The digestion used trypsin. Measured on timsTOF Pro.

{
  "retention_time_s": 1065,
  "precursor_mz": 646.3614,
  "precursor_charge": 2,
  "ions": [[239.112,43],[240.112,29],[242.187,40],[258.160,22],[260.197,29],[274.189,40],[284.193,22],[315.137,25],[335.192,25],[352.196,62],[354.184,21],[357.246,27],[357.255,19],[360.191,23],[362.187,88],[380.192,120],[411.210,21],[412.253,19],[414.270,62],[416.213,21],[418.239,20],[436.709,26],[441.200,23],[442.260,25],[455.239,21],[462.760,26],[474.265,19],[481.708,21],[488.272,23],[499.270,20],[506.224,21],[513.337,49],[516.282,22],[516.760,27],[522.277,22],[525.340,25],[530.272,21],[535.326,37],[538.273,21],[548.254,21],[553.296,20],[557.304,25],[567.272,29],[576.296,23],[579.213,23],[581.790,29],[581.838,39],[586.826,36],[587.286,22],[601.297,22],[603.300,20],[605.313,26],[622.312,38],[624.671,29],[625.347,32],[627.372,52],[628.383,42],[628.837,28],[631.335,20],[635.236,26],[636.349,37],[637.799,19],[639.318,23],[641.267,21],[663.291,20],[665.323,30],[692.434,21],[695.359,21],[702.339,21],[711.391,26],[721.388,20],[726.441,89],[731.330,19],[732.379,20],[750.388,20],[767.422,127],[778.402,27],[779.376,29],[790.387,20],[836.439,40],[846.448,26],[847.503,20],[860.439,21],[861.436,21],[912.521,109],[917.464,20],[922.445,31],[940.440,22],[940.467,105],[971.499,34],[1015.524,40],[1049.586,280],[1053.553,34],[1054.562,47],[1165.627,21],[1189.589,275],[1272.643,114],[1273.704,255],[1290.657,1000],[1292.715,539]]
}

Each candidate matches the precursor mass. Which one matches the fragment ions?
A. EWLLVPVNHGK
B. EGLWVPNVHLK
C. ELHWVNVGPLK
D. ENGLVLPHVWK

Selected: C, ELHWVNVGPLK.

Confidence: 99%
Explained peaks:
- y2+, 260.197
- a3+, 352.196
- y3+, 357.246
- b3-H2O+, 362.187
- b3+, 380.192
- y4+, 414.270
- y5+, 513.337
- b9++, 516.760
- b4-H2O+, 548.254
- y10++, 581.838
- y6+, 627.372
- b5+, 665.323
- y7+, 726.441
- b6+, 779.376
- b7-H2O+, 860.439
- b7-NH3+, 861.436
- y8+, 912.521
- b8-H2O+, 917.464
- y9+, 1049.586